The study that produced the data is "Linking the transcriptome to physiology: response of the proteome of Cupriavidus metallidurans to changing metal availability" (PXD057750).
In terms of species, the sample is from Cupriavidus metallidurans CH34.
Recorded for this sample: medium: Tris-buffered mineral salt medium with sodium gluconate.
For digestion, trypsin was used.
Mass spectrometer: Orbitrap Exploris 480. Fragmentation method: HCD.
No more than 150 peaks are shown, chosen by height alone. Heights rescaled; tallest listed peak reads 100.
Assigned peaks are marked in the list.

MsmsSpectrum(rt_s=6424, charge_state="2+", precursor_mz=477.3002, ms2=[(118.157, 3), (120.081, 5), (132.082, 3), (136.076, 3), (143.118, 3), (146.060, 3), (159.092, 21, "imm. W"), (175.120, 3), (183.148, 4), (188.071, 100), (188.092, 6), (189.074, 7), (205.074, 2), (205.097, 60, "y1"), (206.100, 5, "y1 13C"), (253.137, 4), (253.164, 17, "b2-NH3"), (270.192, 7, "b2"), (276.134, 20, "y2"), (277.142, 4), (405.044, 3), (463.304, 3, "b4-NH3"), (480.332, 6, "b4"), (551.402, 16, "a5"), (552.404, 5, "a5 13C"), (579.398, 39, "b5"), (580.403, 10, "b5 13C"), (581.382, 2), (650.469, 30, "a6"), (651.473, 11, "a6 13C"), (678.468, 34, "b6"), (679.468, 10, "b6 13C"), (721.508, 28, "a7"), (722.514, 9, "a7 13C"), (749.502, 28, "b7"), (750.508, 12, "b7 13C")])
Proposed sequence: LRPIVVAW
Posterior probability: 99%
Share of listed intensity explained: 71%
Backbone bonds with an ion: 5 of 7
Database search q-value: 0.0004
Measured neutral mass: 952.586 Da
Peptide ends: one end was not made by the enzyme
Residues the ladder does not order: L1-R2, P3-I4